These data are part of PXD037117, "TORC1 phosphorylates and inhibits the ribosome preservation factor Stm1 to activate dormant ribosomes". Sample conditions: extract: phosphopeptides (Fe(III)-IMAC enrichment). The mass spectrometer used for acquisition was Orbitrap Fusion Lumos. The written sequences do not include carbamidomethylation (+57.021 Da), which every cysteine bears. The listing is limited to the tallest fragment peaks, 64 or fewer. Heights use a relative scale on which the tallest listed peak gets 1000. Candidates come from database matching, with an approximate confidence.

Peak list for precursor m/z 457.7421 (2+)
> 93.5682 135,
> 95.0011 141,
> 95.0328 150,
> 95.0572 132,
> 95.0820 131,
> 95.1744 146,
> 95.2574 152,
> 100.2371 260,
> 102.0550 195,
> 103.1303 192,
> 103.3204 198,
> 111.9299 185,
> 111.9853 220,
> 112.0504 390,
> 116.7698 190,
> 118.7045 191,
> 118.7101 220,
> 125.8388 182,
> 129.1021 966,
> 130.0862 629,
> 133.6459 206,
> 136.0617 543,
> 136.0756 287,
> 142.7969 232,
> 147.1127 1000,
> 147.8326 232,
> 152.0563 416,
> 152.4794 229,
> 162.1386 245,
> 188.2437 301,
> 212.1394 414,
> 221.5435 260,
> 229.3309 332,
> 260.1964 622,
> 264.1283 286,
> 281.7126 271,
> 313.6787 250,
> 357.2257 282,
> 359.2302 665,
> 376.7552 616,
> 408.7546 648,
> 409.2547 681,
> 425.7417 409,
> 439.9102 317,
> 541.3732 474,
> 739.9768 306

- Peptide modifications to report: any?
  Yes; oxidation on M1 and phosphorylation on S3.

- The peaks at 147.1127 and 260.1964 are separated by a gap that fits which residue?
  The match is leucine or isoleucine (L/I): gap 113.0837, residue mass 113.0841.

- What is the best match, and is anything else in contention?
  M[Oxidation]KS[Phospho]LVLK
Estimated probability: 99%

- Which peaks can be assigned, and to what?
  147.1127 [y1], 129.1021 [y1-H2O], 409.2547 [prec-H3PO4++ M+1], 408.7546 [prec-H3PO4++], 130.0862 [y1-NH3], 260.1964 [y2], 541.3732 [y5-H3PO4], 212.1394 [b2-CH4SO], 425.7417 [prec-CH4SO++]

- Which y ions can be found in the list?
  y1 and y2.